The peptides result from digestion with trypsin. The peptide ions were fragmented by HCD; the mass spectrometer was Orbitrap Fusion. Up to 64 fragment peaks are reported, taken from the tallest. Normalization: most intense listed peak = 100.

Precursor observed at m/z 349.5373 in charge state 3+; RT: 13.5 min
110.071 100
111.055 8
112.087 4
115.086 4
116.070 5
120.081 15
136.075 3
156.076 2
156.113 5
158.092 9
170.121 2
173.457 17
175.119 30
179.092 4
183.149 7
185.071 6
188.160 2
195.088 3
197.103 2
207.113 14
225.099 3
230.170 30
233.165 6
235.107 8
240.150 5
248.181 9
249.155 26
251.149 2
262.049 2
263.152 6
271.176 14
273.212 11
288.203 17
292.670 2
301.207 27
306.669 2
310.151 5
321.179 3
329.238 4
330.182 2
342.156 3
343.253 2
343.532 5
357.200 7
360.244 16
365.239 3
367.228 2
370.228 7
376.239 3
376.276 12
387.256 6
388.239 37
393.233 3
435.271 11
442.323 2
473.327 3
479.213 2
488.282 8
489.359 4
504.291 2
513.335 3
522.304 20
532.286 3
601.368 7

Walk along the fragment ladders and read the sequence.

In neutral form, the 3+ precursor at m/z 349.5373 has a mass of 1045.590 Da.

y ions, from the C-terminus, starting at water plus a proton (19.018):
y1 175.119: +156.101 = R
y2 288.203: +113.084 = L/I
y3 435.271: +147.068 = F
y4 522.304: +87.033 = S
MH+ exceeds the last y ion by 524.29, corresponding to a stretch of undetermined residues

Stepping through the b ions from the N-terminus, beginning from a proton (1.007):
b1 301.207: +300.200 = A with the terminal +229.16
b2 388.239: +87.032 = S

Between the cleavages of b 388.239 and y 522.304, by the precursor mass: 137.06 = H

The peptide in the match is [TMT6plex]-ASHSFLR, at 1045.587 Da by calculation. The steps do not tell L from I, so the letters chosen there are not shown by the ladders.

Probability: 0.99
Identified fragments: 175.119: y1 | 288.203: y2 | 435.271: y3 | 522.304: y4 | 330.182: y5++ | 301.207: b1 | 388.239: b2 | 263.152: b3++ | 306.669: b4++ | 158.092: y1-NH3 | 271.176: y2-NH3 | 504.291: y4-H2O | 321.179: y5-H2O++ | 370.228: b2-H2O | 273.212: a1 | 360.244: a2 | 343.532: parent-H2O+++ | 197.103: int. SH-CO | 207.113: int. SF-CO | 225.099: int. SH | 235.107: int. SF | 110.071: imm. H | 112.087: imm. R-NH3 | 120.081: imm. F | 230.170: tag ion